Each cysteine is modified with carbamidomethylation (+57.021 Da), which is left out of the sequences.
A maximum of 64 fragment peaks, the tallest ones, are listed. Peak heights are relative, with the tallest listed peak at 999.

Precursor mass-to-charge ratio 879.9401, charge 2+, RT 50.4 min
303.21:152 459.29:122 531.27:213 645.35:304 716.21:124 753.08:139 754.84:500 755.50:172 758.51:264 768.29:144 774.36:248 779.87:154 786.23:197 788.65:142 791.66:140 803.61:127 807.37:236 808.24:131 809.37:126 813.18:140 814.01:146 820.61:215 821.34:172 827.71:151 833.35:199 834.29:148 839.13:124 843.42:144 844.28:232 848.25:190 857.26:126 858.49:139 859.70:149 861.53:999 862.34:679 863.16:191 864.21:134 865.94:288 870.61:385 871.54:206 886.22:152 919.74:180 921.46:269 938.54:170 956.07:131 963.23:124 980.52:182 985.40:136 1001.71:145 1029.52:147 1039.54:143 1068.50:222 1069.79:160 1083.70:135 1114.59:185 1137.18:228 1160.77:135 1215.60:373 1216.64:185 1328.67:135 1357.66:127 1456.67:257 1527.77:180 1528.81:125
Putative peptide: TSLELFM[+15.9949]YLNEVAGR
Confidence in the match: secure
Mods: oxidation on M7
Chemical formula: C78H123N19O25S
Matched intensity: 26%
Bonds covered: 10 of 14
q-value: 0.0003
Taxon: Equus caballus
Order taken from the database: T1-E4, G14-R15
Fragment assignments:
| m/z | ion |
|---|---|
| 303.21 | y3+ |
| 531.27 | y5+ |
| 645.35 | y6+ |
| 758.51 | y7+ |
| 870.61 | prec-H2O++ |
| 921.46 | y8+ |
| 1068.50 | y9+ |
| 1114.59 | b9+ |
| 1215.60 | y10+ |
| 1216.64 | y10+ iso1 |
| 1328.67 | y11+ |
| 1357.66 | b11+ |
| 1456.67 | b12+ |
| 1527.77 | b13+ |
| 1528.81 | b13+ iso1 |

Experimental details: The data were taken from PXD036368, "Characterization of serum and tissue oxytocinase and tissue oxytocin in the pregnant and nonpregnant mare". Organism of origin: Equus caballus. The proteins underwent trypsin digestion. The instrument was Orbitrap Fusion. Fragment m/z values are accurate only to about 0.5.